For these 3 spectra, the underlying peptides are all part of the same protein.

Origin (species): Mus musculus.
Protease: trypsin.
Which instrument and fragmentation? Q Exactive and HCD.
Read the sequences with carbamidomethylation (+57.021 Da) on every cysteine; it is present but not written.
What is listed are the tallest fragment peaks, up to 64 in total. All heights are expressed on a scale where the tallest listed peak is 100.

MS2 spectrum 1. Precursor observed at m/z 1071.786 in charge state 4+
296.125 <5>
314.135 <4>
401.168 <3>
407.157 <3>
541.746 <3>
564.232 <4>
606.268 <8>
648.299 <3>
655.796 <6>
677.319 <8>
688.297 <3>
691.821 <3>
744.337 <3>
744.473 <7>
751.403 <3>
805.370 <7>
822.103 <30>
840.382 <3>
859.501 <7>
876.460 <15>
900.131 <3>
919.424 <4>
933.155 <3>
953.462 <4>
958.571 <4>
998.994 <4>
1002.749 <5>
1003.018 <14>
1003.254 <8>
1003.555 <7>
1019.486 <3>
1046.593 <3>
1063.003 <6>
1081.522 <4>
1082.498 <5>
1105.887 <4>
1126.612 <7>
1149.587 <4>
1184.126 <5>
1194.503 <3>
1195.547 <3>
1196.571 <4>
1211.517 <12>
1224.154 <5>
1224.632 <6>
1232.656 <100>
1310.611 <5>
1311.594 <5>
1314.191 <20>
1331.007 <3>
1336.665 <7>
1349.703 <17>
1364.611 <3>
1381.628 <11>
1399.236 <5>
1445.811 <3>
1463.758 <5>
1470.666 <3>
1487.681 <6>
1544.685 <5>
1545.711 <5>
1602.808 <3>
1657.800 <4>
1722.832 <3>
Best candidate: LYPSESYLQNYEVAYPDCSPVHLISEASLVDLNTRLK, 0.99
Ions assigned:
* 296.125 = internal PSE-H2O
* 314.135 = internal PSE
* 401.168 = internal PSES
* 407.157 = internal NYE
* 564.232 = internal PSESY
* 677.319 = b6
* 744.473 = y6
* 751.403 = y20+++
* 822.103 = y22+++
* 840.382 = b7
* 859.501 = y7
* 876.460 = y23+++
* 900.131 = y24+++
* 933.155 = y25+++
* 953.462 = b8
* 958.571 = y8
* 1002.749 = y35++++
* 1046.593 = y19++
* 1081.522 = b9
* 1126.612 = y20++
* 1184.126 = y21++
* 1195.547 = b10
* 1224.154 = y22-NH3++
* 1232.656 = y22++
* 1314.191 = y23++
* 1336.665 = y35+++
* 1349.703 = y24++
* 1399.236 = y25++
* 1445.811 = y13
* 1463.758 = y26++
* 1470.666 = b12-NH3
* 1487.681 = b12
* 1657.800 = b14

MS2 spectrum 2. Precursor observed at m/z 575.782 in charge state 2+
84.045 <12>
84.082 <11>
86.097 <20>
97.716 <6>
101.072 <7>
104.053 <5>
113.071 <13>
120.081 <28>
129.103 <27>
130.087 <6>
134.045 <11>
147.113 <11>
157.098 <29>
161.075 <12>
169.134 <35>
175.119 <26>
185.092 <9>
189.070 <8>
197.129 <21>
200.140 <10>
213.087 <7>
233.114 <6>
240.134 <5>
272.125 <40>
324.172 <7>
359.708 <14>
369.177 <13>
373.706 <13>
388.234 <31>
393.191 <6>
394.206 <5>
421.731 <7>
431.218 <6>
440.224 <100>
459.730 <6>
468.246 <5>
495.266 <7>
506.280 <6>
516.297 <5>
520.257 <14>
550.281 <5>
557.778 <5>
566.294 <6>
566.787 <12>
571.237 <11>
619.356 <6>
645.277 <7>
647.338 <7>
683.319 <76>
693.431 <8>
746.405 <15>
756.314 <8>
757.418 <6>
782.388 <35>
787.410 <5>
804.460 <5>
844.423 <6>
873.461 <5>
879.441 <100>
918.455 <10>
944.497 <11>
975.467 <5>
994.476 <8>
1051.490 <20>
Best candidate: VGDPVYRMVD, 0.99
Ions assigned:
* 104.053 = M immonium
* 129.103 = a2
* 134.045 = y1
* 157.098 = b2
* 169.134 = internal PV-CO
* 185.092 = internal DP-CO
* 197.129 = internal PV
* 213.087 = internal DP
* 233.114 = y2
* 272.125 = b3
* 369.177 = b4
* 394.206 = b7++
* 431.218 = y7-H2O++
* 440.224 = y7++
* 459.730 = b8++
* 468.246 = b5
* 516.297 = internal PVYR
* 520.257 = y4
* 550.281 = internal VYRM
* 647.338 = internal PVYRM
* 683.319 = y5
* 746.405 = internal PVYRMV
* 782.388 = y6
* 787.410 = b7
* 879.441 = y7
* 918.455 = b8
* 994.476 = y8
* 1051.490 = y9

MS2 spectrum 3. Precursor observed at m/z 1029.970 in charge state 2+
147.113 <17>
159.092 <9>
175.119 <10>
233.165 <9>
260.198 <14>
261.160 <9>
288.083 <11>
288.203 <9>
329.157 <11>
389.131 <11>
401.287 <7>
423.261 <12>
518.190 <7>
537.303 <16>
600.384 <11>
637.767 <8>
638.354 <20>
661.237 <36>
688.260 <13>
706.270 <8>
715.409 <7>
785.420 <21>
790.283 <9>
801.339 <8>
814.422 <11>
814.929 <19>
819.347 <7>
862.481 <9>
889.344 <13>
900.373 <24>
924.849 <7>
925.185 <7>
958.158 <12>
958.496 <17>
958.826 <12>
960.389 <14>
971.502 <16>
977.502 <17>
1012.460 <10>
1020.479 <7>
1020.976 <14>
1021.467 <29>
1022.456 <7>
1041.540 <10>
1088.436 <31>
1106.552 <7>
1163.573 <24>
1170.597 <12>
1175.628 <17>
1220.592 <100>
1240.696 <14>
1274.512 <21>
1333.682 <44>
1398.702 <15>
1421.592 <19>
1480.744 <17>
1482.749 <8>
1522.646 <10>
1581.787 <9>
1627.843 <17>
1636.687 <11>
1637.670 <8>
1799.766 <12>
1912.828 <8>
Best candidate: GRDCGDEVAQWFTNYLK, 0.99
Ions assigned:
* 147.113 = y1
* 159.092 = W immonium
* 260.198 = y2
* 329.157 = b3
* 423.261 = y3
* 537.303 = y4
* 637.767 = b11++
* 638.354 = y5
* 661.237 = b6
* 785.420 = y6
* 790.283 = b7
* 889.344 = b8
* 900.373 = b15++
* 960.389 = b9
* 971.502 = y7
* 1020.976 = parent-H2O++
* 1021.467 = parent-NH3++
* 1088.436 = b10
* 1170.597 = y9
* 1274.512 = b11
* 1398.702 = y11
* 1421.592 = b12
* 1522.646 = b13
* 1636.687 = b14
* 1799.766 = b15
* 1912.828 = b16

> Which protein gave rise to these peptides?
Mitochondrial amidoxime reducing component 2 (Mtarc2, Q922Q1).

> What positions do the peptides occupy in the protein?
GRDCGDEVAQWFTNYLK (157-173), LYPSESYLQNYEVAYPDCSPVHLISEASLVDLNTRLK (194-230), VGDPVYRMVD (329-338).

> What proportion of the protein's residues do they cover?
64 of 338 residues covered (19%).